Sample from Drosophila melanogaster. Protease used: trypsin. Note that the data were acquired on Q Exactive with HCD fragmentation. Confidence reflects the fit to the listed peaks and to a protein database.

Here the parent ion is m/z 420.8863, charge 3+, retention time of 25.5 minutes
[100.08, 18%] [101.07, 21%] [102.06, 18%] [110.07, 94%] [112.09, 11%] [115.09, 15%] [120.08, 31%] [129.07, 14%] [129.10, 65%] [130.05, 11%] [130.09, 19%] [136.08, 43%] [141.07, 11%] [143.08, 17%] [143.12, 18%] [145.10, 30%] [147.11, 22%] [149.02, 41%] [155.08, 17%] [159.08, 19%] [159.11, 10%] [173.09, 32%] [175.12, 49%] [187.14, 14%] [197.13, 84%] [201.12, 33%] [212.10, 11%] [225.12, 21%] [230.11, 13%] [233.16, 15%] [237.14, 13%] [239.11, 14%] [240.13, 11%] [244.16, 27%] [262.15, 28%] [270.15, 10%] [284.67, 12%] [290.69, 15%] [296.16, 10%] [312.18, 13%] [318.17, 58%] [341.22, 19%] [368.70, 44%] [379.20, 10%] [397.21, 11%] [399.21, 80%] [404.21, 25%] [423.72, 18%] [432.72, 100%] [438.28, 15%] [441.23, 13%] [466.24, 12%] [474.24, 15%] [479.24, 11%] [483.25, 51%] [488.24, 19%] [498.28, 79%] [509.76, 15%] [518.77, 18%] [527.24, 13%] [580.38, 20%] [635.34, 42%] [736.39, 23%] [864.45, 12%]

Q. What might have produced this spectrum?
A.
  (-17.03)-QLATGATHVHSR (0.99)

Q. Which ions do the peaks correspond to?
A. Q immonium = 101.07; H immonium = 110.07; R-NH3 immonium = 112.09; int(GA) = 129.07; int(TG-H2O) = 141.07; int(AT-CO) = 145.10; int(AT-H2O) = 155.08; int(TG) = 159.08; int(AT) = 173.09; y1 = 175.12; a2 = 197.13; int(ATG-H2O) = 212.10; b2 = 225.12; int(ATG) = 230.11; int(HV) = 237.14; int(TH) = 239.11; y2 = 262.15; b3 = 296.16; y5++ = 318.17; y6++ = 368.70; b4-H2O = 379.20; b4 = 397.21; y3 = 399.21; y7++ = 404.21; y8-H2O++ = 423.72; y8++ = 432.72; y9-H2O++ = 474.24; y9++ = 483.25; y4 = 498.28; y10-H2O++ = 509.76; y10++ = 518.77; y5 = 635.34; y6 = 736.39; y8 = 864.45

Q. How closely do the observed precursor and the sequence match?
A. The calculated m/z equals 420.8863; accordingly, the error equals 0.0 ppm.

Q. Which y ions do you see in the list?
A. y1, y2, y3, y4, y5, y6, y7, y8, y9 and y10.

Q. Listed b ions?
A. b2, b3 and b4.

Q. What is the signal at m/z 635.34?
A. m/z 635.34: y5, the last 5 residues (HVHSR), charge 1+.